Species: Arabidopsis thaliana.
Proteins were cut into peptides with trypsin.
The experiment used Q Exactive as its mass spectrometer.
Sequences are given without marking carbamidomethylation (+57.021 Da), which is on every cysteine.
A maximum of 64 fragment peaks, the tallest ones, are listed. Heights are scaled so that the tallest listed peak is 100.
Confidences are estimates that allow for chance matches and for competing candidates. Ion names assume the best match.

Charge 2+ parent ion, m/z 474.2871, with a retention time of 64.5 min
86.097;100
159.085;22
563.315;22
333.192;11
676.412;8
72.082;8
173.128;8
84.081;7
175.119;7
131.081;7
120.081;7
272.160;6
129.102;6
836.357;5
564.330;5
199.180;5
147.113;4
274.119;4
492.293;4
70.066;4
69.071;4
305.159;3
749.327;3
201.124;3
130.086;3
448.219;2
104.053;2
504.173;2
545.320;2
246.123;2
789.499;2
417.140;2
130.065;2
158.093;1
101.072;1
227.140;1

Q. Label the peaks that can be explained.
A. [(175.119, "y1 +R"), (492.293, "y4 +AVF"), (676.412, "y6 +IA"), (789.499, "y7 +L"), (272.160, "b3 +SAL"), (158.093, "y1-17"), (305.159, "y2-17"), (131.081, "a2"), (72.082, "imm. V"), (86.097, "imm. L/I"), (120.081, "imm. F")]

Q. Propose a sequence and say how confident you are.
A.
* SALIAAVFR, firm